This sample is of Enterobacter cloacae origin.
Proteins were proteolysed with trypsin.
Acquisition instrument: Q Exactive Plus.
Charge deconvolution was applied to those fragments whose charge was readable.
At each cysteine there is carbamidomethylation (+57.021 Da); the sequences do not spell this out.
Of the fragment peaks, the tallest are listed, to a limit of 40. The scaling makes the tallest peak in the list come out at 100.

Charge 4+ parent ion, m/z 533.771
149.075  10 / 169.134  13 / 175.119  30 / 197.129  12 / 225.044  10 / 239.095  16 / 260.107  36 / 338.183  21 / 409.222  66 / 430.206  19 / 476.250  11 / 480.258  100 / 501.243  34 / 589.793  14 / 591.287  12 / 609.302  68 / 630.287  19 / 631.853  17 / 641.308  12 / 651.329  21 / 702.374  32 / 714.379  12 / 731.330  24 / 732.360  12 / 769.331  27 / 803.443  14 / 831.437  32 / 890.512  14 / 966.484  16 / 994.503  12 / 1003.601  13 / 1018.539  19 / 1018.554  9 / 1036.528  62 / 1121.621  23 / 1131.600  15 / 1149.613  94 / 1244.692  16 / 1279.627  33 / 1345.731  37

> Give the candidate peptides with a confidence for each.
MQTAKPHLELLTCEAAYR, probability 0.99

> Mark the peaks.
* 175.119 = y1
* 260.107 = b2
* 338.183 = y2
* 409.222 = y3
* 480.258 = y4
* 591.287 = y5-H2O
* 609.302 = y5
* 631.853 = b11²⁺
* 769.331 = y6
* 1036.528 = b9
* 1121.621 = a10
* 1131.600 = b10-H2O
* 1149.613 = b10
* 1244.692 = b11-H2O
* 1345.731 = b12-H2O

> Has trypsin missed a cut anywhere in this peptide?
Missed sites: 0.

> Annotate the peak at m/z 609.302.
m/z 609.302 represents y5, namely the last 5 residues (EAAYR), charge 1+.

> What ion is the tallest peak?
m/z 480.258 is labelled y4, which refers to the last 4 residues (AAYR), charge 1+.

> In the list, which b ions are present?
b2, b9, b10 and b11.